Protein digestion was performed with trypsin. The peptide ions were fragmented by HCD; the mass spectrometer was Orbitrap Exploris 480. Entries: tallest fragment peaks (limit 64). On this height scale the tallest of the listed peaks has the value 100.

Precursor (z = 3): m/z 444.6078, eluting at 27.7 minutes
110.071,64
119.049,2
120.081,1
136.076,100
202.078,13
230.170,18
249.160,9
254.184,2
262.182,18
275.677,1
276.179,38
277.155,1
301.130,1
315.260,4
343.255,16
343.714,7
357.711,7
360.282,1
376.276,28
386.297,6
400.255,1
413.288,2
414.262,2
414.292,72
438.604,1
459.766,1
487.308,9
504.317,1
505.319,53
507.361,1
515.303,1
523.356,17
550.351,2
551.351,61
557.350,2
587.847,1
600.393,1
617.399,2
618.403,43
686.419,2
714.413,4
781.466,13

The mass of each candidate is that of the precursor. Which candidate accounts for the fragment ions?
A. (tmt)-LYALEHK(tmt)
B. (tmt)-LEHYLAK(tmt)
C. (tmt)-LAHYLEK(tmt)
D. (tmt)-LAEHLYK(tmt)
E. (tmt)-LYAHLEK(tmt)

C, which is (tmt)-LAHYLEK(tmt). Matching b and y ions: 2 for A, 2 for B, 11 for C, 4 for D and 6 for E.

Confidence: 99%
Assignments: 110.071 [imm(H)] | 136.076 [imm(Y)] | 230.170 [whole tag] | 249.160 [YL-CO internal] | 276.179 [b3^2+] | 277.155 [YL internal] | 301.130 [HY internal] | 315.260 [a1] | 343.255 [b1] | 357.711 [b4^2+] | 376.276 [y1] | 386.297 [a2] | 414.292 [b2] | 438.604 [p-H2O^3+] | 459.766 [y5^2+] | 487.308 [y2-H2O] | 505.319 [y2] | 523.356 [a3] | 551.351 [b3] | 600.393 [y3-H2O] | 618.403 [y3] | 686.419 [a4] | 714.413 [b4] | 781.466 [y4]